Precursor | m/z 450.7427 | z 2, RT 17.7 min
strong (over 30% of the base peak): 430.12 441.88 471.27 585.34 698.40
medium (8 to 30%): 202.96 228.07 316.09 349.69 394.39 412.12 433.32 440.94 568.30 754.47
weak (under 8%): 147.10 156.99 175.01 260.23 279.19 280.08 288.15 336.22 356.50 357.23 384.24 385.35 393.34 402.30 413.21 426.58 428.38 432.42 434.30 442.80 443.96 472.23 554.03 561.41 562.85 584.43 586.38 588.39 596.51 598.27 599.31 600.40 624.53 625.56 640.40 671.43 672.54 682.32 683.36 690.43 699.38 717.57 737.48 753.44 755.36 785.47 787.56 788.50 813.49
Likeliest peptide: SDLNPNIK
Chance of being right: 99%
Formula: C38H65N11O14 | Calculated mass: 899.4712 Da | Bond coverage: 6 of 7 | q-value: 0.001 | Protein's organism: Bacillus subtilis | Observed mass: 899.471 Da
Peak labels:
471.27,y4
698.40,y6
585.34,y5
441.88,precursor-H2O^2
430.12,b4
349.69,y6^2
202.96,b2
412.12,b4-H2O
316.09,b3
568.30,y5-NH3
754.47,b7
699.38,y6 isotope
586.38,y5 isotope
472.23,y4 isotope
175.01,a2
755.36,b7 isotope
357.23,y3-NH3
288.15,a3
813.49,y7
147.10,y1
260.23,y2

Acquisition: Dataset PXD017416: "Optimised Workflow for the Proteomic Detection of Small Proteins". Species sampled: Bacillus subtilis subsp. subtilis str. 168. The proteins were cleaved with trypsin. Tandem mass spectra were obtained by CID. Fragments were measured at unit resolution, so match them within 0.5 m/z.